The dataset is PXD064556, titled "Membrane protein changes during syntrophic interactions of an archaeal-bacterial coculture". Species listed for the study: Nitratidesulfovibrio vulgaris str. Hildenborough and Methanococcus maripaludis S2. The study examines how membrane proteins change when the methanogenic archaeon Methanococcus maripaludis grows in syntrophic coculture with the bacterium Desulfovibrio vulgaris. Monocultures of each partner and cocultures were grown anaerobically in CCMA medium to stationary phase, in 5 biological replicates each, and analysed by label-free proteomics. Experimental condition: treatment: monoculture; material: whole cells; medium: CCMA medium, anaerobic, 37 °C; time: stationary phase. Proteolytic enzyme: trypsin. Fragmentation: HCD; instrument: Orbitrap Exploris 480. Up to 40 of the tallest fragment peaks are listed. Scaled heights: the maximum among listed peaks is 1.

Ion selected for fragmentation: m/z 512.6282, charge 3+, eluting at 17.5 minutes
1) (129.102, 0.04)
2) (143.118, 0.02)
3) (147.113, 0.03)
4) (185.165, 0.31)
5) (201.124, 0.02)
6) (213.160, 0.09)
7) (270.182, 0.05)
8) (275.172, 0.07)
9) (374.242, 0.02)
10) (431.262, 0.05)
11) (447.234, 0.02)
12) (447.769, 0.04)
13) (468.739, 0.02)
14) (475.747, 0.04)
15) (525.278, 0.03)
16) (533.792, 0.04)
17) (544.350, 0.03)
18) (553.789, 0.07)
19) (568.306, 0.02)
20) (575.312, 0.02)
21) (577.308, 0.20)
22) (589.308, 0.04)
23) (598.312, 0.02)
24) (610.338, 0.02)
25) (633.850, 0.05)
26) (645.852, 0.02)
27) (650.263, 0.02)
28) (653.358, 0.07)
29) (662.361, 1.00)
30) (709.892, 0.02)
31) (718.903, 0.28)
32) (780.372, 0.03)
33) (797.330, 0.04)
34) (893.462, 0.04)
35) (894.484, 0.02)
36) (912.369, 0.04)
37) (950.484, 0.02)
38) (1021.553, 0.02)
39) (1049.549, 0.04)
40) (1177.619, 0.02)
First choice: VLGLSGDRGHLGVGAK
Estimated confidence: 0.99
Precursor mass error: +3.1 ppm | Bond coverage: 11 of 15 | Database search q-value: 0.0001 | Species: Methanococcus maripaludis | Precursor neutral mass: 1534.863 Da | Order not shown by the fragments: G6-D7, R8-H10, G14-A15
Peaks accounted for: 129.102 (y1-H2O), 147.113 (y1), 185.165 (a2), 201.124 (y2-NH3), 213.160 (b2), 270.182 (b3), 275.172 (y3), 374.242 (y4), 431.262 (y5), 447.769 (y9^2), 525.278 (y11-NH3^2), 533.792 (y11^2), 544.350 (y6), 568.306 (y12-H2O^2), 577.308 (y12^2), 633.850 (y13^2), 653.358 (y14-H2O^2), 662.361 (y14^2), 709.892 (y15-H2O^2), 718.903 (y15^2), 1049.549 (y11-NH3)